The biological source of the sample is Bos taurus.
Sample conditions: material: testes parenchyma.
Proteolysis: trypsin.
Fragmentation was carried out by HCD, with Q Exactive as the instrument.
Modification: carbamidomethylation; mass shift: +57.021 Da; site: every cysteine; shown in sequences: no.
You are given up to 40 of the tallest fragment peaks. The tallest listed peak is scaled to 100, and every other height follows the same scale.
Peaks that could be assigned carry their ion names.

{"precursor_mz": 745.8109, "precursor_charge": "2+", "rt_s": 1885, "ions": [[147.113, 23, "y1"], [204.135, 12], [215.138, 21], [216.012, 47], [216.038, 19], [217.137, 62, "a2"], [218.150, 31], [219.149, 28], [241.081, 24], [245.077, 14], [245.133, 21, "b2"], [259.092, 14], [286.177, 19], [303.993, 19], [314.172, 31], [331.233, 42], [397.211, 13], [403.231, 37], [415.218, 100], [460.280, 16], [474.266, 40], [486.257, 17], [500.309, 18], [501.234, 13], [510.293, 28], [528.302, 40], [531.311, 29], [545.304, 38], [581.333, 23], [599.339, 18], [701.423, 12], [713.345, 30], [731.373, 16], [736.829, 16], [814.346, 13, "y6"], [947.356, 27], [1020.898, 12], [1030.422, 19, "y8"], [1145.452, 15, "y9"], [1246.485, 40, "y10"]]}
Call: MLTDSENETYCK
Match probability: 90%
Mods: only the fixed ones
Formula: C60H95N15O25S2
Precursor mass error: +0.5 ppm
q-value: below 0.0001
Protein: Nesprin-2 (SYNE2, F1MF78)
Protein's organism: Bos taurus